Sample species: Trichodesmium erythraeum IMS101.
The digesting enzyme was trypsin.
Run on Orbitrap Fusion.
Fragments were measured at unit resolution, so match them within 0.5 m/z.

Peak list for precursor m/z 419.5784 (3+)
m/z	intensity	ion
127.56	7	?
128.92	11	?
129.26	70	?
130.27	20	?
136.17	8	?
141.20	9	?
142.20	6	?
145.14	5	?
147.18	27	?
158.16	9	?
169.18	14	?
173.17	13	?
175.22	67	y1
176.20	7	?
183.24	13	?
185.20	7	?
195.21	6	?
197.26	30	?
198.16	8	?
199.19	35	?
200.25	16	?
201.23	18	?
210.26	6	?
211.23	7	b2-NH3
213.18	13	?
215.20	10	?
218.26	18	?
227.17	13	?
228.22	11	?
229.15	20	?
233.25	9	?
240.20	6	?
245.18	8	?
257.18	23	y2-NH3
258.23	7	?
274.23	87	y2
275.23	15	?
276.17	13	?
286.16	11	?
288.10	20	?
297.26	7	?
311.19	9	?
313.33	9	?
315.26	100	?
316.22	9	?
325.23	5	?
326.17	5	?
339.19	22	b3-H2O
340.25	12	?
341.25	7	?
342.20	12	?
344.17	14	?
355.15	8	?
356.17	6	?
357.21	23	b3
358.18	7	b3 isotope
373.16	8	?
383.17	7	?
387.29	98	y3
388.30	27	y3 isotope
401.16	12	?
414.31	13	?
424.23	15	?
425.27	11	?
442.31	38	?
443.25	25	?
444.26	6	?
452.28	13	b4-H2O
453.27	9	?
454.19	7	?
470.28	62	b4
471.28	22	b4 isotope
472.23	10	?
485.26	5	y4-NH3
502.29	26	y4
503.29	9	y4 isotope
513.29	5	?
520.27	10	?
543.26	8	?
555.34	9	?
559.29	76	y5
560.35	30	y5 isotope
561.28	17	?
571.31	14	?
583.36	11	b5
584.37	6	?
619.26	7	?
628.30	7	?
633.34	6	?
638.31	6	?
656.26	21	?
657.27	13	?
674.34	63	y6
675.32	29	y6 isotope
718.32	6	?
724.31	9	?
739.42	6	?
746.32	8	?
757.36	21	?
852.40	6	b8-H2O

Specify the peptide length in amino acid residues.
11 residues in total.

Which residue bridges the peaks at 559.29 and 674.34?
A residue mass of 115.03, that of aspartate (D), matches the observed gap of 115.05.

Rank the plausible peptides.
KVEILDGDIVR - 99%

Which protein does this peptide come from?
Adenylyl-sulfate kinase (cysC, Q113Z6), residues 34 to 44.

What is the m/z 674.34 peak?
The peak at m/z 674.34 is the ion y6, which here means the last 6 residues (DGDIVR), charge 1+.

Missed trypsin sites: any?
Yes: after K1 (1 in all).

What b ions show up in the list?
b3, b4 and b5.